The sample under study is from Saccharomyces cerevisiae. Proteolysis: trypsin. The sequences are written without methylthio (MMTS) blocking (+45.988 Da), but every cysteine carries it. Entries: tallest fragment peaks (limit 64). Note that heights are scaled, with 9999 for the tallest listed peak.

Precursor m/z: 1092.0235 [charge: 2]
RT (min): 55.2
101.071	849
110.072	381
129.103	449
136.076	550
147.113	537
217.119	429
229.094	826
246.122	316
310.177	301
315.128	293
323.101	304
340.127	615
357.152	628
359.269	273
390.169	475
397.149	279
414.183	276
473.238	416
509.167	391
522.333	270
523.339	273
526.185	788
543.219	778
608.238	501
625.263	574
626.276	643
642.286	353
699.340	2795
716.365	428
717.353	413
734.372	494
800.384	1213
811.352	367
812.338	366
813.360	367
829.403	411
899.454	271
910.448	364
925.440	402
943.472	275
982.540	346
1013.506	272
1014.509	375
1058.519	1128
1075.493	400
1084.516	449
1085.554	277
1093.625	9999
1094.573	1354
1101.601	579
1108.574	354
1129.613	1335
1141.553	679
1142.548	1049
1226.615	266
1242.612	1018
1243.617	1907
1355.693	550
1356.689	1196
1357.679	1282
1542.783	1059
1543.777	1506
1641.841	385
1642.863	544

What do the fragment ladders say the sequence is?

Neutral precursor mass: 2182.032 Da, from m/z 1092.0235 at charge 2+.

Beginning at water plus a proton (19.018), read the y ions from the C-terminus:
y1 147.113: +128.095 = K
y2 310.177: +163.064 = Y
y3 473.238: +163.061 = Y
y5 699.340: +226.102 = a gap, perhaps E + P
y6 800.384: +101.044 = T
y7 899.454: +99.070 = V
y8 1013.506: +114.052 = N
y 1141.553: +128.047 = a gap, perhaps Q, or A + G
y 1242.612: +101.059 = T
y 1355.693: +113.081 = L/I
From the last y ion up to MH+: 827.35 = a gap that this step does not resolve

The b ions, taken from the N-terminus, build up from a proton (1.007):
b2 229.094: +228.087 = a gap, perhaps M + P, or N + N
b3 357.152: +128.058 = Q
b 543.219: +186.067 = a gap, perhaps W, or A + D, or E + G
b 642.286: +99.067 = V

Across the two ladders, b 642.286 to the complement of y 1355.693: 186.07 = W

Putting the steps together: (228.087 Da)Q(186.067 Da)VWLT(128.047 Da)NVT(226.102 Da)YYK. This is not a full sequence. Mass does not tell L from I, so L stands for either.

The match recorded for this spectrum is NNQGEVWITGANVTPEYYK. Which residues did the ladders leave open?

228.087 = NN (calculated 228.086)
186.067 = GE (calculated 186.064)
128.047 = GA (calculated 128.059)
226.102 = PE (calculated 226.095)
Calculated mass 2182.033 Da; observed 2182.032 Da.

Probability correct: 99%
Interpreted peaks:
ion	m/z
Q immonium	101.07
y1-H2O	129.10
Y immonium	136.08
y1	147.11
b2	229.09
y2	310.18
internal-QGE	315.13
b3-NH3	340.13
b3	357.15
internal-PEY	390.17
b4-NH3	397.15
y3	473.24
b5-NH3	526.19
b5	543.22
b6-NH3	625.26
b6	642.29
y5	699.34
y6	800.38
y7	899.45
y8	1013.51
y10	1141.55
y11	1242.61
y12	1355.69